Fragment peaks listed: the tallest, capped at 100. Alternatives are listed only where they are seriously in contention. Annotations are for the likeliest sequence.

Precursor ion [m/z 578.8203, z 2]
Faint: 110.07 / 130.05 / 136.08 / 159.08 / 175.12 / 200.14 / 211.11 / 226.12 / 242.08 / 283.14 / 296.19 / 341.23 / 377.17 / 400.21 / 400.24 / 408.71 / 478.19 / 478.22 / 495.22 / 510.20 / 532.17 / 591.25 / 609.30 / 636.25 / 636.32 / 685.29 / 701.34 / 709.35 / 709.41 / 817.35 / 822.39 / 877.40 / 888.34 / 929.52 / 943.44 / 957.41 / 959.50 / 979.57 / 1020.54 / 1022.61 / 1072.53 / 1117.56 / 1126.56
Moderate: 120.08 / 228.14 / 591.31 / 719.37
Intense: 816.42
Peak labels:
ion	m/z
y_1	175.12
a_2	200.14
b_2-NH3	211.11
int. PQ	226.12
b_2	228.14
y_3	377.17
y_7-NH3²⁺	400.21
y_7²⁺	408.71
y_4	478.22
y_5	591.31
y_6	719.37
y_7	816.42
y_8	929.52
Hits:
- LNIPQLTSDR [confident]
Elemental formula: C49H85N15O17 | Monoisotopic mass: 1155.6248 Da | Matched intensity: 58% | Cleavages seen: 7 of 9 | Protein match: Ribosome-recycling factor, chloroplastic (LOC101504583, A0A1S2XVK8) | Position in protein: 180-189 | Organism: Cicer arietinum | Order taken from the database: L1-N2, S8-D9

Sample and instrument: The specimen is from Cicer arietinum. Phosphoproteome study of chickpea seeds across three sequential developmental phases (nutrient synthesis, accumulation and utilization), spanning the photoheterotrophic developing seed to mature and germinating seeds. TiO2-enriched phosphopeptides from each phase were analysed in triplicate. Recorded for this sample: material: seed; extract: TiO2 phosphopeptide enrichment. The protein sample was treated with trypsin for digestion. Which instrument? TripleTOF 6600.